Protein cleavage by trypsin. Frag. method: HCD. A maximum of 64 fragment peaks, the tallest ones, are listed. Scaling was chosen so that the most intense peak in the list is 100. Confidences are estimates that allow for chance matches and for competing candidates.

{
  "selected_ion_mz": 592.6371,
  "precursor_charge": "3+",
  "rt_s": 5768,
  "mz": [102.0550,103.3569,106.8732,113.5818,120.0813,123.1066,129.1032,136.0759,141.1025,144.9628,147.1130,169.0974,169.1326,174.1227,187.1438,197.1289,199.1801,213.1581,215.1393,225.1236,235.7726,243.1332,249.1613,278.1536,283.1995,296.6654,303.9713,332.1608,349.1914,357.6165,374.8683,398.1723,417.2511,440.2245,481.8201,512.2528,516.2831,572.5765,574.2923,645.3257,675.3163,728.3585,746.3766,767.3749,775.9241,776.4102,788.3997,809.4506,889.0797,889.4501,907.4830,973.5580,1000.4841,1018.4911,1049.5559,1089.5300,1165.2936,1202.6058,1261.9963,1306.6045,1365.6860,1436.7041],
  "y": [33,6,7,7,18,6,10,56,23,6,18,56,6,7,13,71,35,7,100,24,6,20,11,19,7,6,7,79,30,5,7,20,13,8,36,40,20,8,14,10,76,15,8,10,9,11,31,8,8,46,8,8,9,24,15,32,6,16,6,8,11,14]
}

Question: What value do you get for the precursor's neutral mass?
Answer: That works out to 1774.889 Da: (m/z − 1.00728) × 3.

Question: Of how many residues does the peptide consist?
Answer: 15 amino acid residues.

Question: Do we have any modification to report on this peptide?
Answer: Yes. To be listed: acetylation on the N-terminus.

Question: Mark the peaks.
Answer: 147.11 = y1+ +K, 278.15 = y2+ +M, 349.19 = y3+ +A, 512.25 = y4+ +Y, 675.32 = y5+ +Y, 788.40 = y6+ +L, 889.45 = y7+ +T, 1018.49 = y8+ +E, 1089.53 = y9+ +A, 1202.61 = y10+ +L, 1365.69 = y11+ +Y, 1436.70 = y12+ +A, 243.13 = b2+ +[+42.0106]-SI, 574.29 = b5+ +PAY, 129.10 = y1-H2O+, 332.16 = y3-NH3+, 1000.48 = y8-H2O+, 225.12 = b2-H2O+, 102.06 = a1+, 215.14 = a2+, 141.10 = PA-CO internal, 169.10 = PA internal, 398.17 = YYA internal, 516.28 = PAYLA internal, 645.33 = PAYLAE internal, 136.08 = immonium Y

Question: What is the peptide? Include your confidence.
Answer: [+42.0106]-SIPAYLAETLYYAMK
Assignment confidence: confident
Other possibilities: none